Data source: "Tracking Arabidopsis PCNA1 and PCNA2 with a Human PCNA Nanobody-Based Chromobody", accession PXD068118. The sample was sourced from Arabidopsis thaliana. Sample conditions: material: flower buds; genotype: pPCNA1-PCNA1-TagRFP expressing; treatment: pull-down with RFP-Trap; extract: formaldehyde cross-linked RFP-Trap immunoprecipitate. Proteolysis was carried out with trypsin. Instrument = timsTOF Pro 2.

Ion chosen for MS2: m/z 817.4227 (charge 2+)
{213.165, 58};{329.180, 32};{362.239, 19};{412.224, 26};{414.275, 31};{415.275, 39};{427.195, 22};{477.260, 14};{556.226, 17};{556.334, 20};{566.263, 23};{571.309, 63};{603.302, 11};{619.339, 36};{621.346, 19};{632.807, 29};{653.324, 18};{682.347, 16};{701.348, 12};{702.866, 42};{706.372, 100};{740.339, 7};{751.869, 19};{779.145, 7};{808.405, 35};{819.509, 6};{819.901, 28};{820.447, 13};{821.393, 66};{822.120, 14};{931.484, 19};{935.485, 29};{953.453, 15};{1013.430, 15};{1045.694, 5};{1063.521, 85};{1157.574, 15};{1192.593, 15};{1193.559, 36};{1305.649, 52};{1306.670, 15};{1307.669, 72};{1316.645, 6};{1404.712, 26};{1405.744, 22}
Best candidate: TQVLEELDSAADSKK
Posterior probability: 0.99
Competing matches: -
Modified residues: none; Molecular formula: C68H116N18O28; Theoretical neutral mass: 1632.8206 Da; Precursor mass error: +6.2 ppm; Backbone bonds with an ion: 9 of 14
Peaks accounted for:
m/z 329.180: b3
m/z 362.239: y3
m/z 477.260: y4
m/z 571.309: b5
m/z 619.339: y6
m/z 653.324: y12 2+
m/z 682.347: b6-H2O
m/z 702.866: y13 2+
m/z 706.372: y7
m/z 808.405: p-H2O 2+
m/z 821.393: y8
m/z 1063.521: y10
m/z 1157.574: b11
m/z 1192.593: y11
m/z 1305.649: y12
m/z 1404.712: y13